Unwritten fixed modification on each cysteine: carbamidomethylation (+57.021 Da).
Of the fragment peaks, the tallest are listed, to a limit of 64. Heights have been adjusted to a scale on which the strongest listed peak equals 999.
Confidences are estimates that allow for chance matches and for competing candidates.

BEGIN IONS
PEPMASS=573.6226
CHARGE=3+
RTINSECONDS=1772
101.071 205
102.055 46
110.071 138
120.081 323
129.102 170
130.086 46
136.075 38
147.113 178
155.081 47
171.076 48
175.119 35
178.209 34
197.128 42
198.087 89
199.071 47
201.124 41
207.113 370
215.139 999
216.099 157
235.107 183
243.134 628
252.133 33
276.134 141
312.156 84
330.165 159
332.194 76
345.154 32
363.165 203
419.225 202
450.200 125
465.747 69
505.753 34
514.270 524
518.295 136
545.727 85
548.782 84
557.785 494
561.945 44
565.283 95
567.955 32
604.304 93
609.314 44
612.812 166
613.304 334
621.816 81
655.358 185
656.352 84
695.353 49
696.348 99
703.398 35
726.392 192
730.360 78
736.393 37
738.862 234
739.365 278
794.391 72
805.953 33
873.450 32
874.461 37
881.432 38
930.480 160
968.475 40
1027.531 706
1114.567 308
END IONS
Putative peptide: LESFQSPGFAHVSGQK
How sure: high, 99%
Modified residues: none | Chemical formula: C77H115N21O24 | Matched intensity: 90% | Bonds covered: 13 of 15 | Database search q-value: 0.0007
Labelled peaks:
147.113,y1
332.194,y3
419.225,y4
518.295,y5
655.358,y6
726.392,y7
873.450,y8
930.480,y9
465.747,y9²⁺
1027.531,y10
514.270,y10²⁺
1114.567,y11
557.785,y11²⁺
621.816,y12²⁺
695.353,y13²⁺
738.862,y14²⁺
243.134,b2
330.165,b3
129.102,y1-H2O
130.086,y1-NH3
505.753,y10-NH3²⁺
548.782,y11-H2O²⁺
612.812,y12-H2O²⁺
613.304,y12-NH3²⁺
730.360,y14-NH3²⁺
794.391,y15-H2O²⁺
312.156,b3-H2O
215.139,a2
567.955,p-NH3³⁺
155.081,internal-PG
198.087,internal-QS-H2O
207.113,internal-SF-CO
216.099,internal-QS
235.107,internal-SF
276.134,internal-FQ
345.154,internal-SFQ-H2O
363.165,internal-SFQ
450.200,internal-SFQS
609.314,internal-PGFAHV
101.071,Imm-Q
102.055,Imm-E
110.071,Imm-H
120.081,Imm-F
656.352,y6+i
739.365,y14²⁺+i

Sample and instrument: Sample conditions: run type: standard; material: synthetic tryptic peptide pool. Run on Orbitrap Fusion ETD, fragmented with HCD. No biological sample was used; the peptides were synthesised.